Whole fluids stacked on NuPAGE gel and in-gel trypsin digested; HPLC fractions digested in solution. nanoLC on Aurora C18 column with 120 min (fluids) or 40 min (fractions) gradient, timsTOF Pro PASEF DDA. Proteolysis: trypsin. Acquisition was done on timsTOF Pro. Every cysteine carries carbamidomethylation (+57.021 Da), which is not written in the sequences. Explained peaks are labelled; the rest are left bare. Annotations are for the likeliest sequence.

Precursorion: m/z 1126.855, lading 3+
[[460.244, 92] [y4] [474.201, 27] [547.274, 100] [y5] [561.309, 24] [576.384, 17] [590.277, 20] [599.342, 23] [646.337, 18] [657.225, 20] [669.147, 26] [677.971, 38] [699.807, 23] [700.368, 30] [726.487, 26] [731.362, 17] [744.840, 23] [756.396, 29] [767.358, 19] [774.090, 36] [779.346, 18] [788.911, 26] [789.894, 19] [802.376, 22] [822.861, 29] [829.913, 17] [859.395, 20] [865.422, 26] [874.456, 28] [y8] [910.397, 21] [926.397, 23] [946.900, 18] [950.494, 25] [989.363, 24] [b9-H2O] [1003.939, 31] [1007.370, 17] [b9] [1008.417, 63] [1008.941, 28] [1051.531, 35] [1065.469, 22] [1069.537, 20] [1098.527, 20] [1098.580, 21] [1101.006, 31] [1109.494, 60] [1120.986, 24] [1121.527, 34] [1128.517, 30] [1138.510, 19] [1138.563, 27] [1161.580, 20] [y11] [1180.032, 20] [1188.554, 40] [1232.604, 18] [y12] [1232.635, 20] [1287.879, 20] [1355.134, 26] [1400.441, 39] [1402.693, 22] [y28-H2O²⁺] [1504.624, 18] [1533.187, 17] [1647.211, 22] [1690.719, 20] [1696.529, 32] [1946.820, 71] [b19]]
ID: CQGPNTFDSPNVVAEAMAGSLAGVMDVLSPESK
P(correct): 60%